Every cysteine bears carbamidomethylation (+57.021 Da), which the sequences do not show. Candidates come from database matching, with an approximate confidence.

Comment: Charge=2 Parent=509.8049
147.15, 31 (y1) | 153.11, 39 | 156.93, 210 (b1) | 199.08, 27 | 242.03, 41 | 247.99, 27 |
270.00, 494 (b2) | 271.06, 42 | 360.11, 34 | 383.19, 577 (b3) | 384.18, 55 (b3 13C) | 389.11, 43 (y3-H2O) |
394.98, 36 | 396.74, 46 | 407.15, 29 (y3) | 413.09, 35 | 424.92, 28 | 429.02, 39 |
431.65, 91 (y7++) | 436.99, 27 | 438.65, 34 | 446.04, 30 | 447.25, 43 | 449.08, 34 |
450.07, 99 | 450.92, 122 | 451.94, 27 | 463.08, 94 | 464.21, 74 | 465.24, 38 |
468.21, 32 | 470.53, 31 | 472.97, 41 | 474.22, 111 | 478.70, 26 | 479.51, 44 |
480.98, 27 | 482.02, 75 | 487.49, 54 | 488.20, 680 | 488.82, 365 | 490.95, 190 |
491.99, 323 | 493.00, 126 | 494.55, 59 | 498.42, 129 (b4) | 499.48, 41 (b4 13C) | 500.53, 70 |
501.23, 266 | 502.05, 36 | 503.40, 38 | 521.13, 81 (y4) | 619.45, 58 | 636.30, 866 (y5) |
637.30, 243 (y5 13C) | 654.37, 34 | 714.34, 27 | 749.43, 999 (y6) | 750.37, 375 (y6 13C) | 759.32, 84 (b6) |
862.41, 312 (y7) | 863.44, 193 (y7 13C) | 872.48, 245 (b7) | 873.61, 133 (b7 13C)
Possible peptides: {"[Carbamyl]-LLLDNFLK": 0.90}
Modifications: carbamylation on the N-terminus | Calculated mass: 1017.5859 Da | Precursor mass error: +9.2 ppm | Explained intensity: 58% | From protein: Kinesin-like protein KIF21B (Kif21b, Q9QXL1) | Protein positions: 1033-1040 | Precursor neutral mass: 1017.595 Da | Order taken from the database: none

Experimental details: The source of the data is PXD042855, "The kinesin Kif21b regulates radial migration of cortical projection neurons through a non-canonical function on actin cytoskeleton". The sample under study is from Mus musculus. Sample details: material: brain cortex; time: embryonic day 18. enzyme=trypsin. Mass spectrometer: Orbitrap Exploris 480. Fragmentation method: CID. MS2 resolution: low (0.5 m/z tolerance).